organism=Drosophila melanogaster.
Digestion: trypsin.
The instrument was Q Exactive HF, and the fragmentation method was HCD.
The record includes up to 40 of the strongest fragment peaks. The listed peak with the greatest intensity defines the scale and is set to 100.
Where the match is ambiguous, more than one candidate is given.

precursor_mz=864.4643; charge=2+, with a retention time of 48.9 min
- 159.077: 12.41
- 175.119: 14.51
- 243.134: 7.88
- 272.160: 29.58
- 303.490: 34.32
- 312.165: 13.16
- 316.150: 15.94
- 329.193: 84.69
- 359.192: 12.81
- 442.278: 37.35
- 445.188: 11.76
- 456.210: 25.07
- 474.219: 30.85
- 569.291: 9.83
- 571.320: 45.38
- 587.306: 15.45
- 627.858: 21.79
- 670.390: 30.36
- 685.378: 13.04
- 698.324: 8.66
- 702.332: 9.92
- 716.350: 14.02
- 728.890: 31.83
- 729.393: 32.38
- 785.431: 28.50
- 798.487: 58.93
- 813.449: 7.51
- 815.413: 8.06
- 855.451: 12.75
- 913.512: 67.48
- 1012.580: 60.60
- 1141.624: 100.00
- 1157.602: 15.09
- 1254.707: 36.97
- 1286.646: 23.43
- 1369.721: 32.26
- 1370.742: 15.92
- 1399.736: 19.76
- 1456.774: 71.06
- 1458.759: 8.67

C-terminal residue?
Arginine, i.e. R.

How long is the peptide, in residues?
Residues: 16.

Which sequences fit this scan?
SAISDIEVDKVEIPGR (99%)

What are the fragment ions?
175.119 y1
329.193 y3
442.278 y4
571.320 y5
670.390 y6
798.487 y7
913.512 y8
1012.580 y9
1141.624 y10
1254.707 y11
627.858 y11++
1369.721 y12
685.378 y12++
1456.774 y13
728.890 y13++
785.431 y14++
159.077 b2
272.160 b3
359.192 b4
474.219 b5
587.306 b6
716.350 b7
815.413 b8
1157.602 b11
1286.646 b12
1399.736 b13
312.165 y3-NH3
456.210 b5-H2O
569.291 b6-H2O
855.451 prec-H2O++
243.134 int. IE
316.150 int. ISD
729.393 y13++ isotope

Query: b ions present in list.
b2, b3, b4, b5, b6, b7, b8, b11, b12 and b13.

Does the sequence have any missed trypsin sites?
After K10; 1 in total.

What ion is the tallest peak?
Ion y10 is the peak at m/z 1141.624: the last 10 residues (EVDKVEIPGR), charge 1+.